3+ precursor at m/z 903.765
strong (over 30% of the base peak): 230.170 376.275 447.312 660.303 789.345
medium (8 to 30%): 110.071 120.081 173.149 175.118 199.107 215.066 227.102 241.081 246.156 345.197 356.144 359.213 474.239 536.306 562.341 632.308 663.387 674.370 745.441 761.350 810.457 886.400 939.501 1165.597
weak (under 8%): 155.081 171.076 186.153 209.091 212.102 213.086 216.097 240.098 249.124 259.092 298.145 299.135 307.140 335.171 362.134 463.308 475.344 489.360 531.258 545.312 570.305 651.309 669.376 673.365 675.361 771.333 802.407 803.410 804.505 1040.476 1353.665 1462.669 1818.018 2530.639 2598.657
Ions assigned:
imm. F	120.081
internal PG	155.081
internal EP-CO	199.107
internal EP-H2O	209.091
internal SQ	216.097
internal EP	227.102
whole tag	230.170
internal EE-H2O	241.081
internal FT	249.124
internal EE	259.092
internal EEP	356.144
b1	359.213
y1	376.275
y2	447.312
b2	474.239
b3	531.258
y3-NH3	545.312
y3	562.341
a4	632.308
b4	660.303
y4	663.387
a5	761.350
b5-H2O	771.333
b5	789.345
y5	810.457
b6	886.400
y6	939.501
b8	1040.476
y8	1165.597
y10	1353.665
Top candidate: [TMT6plex]-EDGEEPPGTSQTSPEEFTDAK[TMT6plex] (99%)
Matched intensity: 72%; Backbone bonds with an ion: 15 of 20; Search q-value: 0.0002

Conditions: The specimen is from Homo sapiens. Experimental condition: strain: KKU-055; material: biliary tract cancer cells; extract: whole proteome. The proteins had been digested by trypsin. Instrument used: Q Exactive.